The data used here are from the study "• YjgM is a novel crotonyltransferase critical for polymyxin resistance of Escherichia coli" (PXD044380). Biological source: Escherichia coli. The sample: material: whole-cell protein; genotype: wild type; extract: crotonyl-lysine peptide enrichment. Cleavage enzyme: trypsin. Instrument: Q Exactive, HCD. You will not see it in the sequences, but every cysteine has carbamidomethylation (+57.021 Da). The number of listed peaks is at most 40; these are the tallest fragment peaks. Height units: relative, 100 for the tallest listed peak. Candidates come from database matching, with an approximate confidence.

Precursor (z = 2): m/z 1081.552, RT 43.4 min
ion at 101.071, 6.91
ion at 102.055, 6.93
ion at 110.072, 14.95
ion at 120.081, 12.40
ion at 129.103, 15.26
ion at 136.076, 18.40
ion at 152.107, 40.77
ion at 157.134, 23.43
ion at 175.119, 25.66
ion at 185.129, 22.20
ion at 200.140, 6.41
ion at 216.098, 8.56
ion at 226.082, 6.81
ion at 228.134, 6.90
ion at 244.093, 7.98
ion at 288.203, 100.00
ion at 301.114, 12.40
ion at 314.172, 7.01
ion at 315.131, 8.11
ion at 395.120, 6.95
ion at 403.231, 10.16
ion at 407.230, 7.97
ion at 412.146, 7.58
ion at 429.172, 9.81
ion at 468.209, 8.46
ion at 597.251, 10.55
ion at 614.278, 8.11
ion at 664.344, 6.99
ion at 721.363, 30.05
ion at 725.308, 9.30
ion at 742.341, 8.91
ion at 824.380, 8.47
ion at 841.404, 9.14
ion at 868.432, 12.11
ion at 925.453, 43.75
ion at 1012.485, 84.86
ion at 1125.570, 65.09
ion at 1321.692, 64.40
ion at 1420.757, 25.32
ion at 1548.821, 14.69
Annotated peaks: 175.119 (y1 +R), 288.203 (y2 +L), 403.231 (y3 +D), 664.344 (y5 +NF), 721.363 (y6 +G), 868.432 (y7 +F), 925.453 (y8 +G), 1012.485 (y9 +S), 1125.570 (y10 +L), 1321.692 (y11 +K[Crotonyl]), 1420.757 (y12 +V), 1548.821 (y13 +Q), 185.129 (b2 +AL), 314.172 (b3 +E), 614.278 (b6 +NGE), 742.341 (b7 +Q), 841.404 (b8 +V), 468.209 (b5-17), 597.251 (b6-17), 725.308 (b7-17), 824.380 (b8-17), 157.134 (a2), 200.140 (int(QV-28)), 216.098 (int(EN-28)), 226.082 (int(EN-18)), 228.134 (int(QV)), 244.093 (int(EN)), 301.114 (int(ENG)), 315.131 (int(GEQ)), 429.172 (int(NGEQ)), 101.071 (Imm-Q), 102.055 (Imm-E), 120.081 (Imm-F)
Top candidate: ALENGEQVK[Crotonyl]LSGFGNFDLR, probability 0.99
Calculated mass: 2161.0804 Da
Cleavages seen: 14 of 18
Protein match: Integration host factor subunit alpha (ihfA, P0A6X9)
Position in protein: 37-55
Observed mass: 2161.089 Da
Order taken from the database: A1-L2, N4-E6, N15-F16